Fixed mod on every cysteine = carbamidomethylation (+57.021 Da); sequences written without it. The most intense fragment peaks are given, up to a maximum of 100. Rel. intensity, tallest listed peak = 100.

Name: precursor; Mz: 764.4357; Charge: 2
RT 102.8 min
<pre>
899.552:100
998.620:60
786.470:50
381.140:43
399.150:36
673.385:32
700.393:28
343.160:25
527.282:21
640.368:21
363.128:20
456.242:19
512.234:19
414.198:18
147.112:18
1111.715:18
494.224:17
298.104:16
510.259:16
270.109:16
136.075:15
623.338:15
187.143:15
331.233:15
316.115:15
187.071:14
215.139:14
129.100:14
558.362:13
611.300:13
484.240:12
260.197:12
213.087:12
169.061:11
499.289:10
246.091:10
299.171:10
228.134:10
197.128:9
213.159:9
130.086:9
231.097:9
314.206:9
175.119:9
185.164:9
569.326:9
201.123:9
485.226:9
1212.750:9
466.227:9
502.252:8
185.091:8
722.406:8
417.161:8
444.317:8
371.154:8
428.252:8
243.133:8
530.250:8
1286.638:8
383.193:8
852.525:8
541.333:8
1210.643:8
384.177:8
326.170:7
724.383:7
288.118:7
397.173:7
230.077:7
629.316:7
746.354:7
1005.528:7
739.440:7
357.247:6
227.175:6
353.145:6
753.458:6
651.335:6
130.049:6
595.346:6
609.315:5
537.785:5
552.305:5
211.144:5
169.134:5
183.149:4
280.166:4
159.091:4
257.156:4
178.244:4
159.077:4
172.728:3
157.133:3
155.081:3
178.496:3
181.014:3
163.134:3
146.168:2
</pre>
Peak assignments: 147.112 [y1 +K] | 260.197 [y2 +I] | 331.233 [y3 +A] | 444.317 [y4 +L] | 558.362 [y5 +N] | 673.385 [y6 +D] | 786.470 [y7 +L] | 899.552 [y8 +L] | 998.620 [y9 +V] | 1111.715 [y10 +L] | 1212.750 [y11 +T] | 187.071 [b2 +EG] | 316.115 [b3 +E] | 417.161 [b4 +T] | 530.250 [b5 +L] | 629.316 [b6 +V] | 130.086 [y1-NH3] | 314.206 [y3-NH3] | 541.333 [y5-NH3] | 169.061 [b2-H2O] | 298.104 [b3-H2O] | 399.150 [b4-H2O] | 512.234 [b5-H2O] | 611.300 [b6-H2O] | 724.383 [b7-H2O] | 159.077 [a2] | 288.118 [a3] | 502.252 [a5] | 185.164 [internal-LV-CO] | 187.143 [internal-TL-CO] | 197.128 [internal-TL-H2O] | 213.087 [internal-ET-H2O] | 213.159 [internal-LV] | 215.139 [internal-TL] | 227.175 [internal-LL] | 228.134 [internal-NL] | 230.077 [internal-DN] | 231.097 [internal-ET] | 299.171 [internal-NLA] | 343.160 [internal-LDN] | 414.198 [internal-DNLA] | 456.242 [internal-LLDN]
Best hit: EGETLVLLDNLAIK - 99%
Modifications: none; Chemical formula: C68H118N16O23; Backbone bonds with an ion: 12 of 13; Source protein: Dolichyl-diphosphooligosaccharide--protein glycosyltransferase 48 kDa subunit (g.25078, A0A1B6EYK8); Location: 29-42; Order not fixed by the main ion series: E1-G2

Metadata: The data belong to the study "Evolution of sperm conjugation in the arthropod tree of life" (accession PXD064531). Spermatostyles microdissected from seminal vesicles, sperm removed, solubilised in Laemmli buffer, separated by SDS-PAGE into 4 slices, in-gel trypsin digestion; nanoLC C18 90 min gradient on Orbitrap Fusion Lumos, data-dependent top-20 CID MS/MS. The proteins were cleaved with trypsin. Instrument = Orbitrap Fusion Lumos.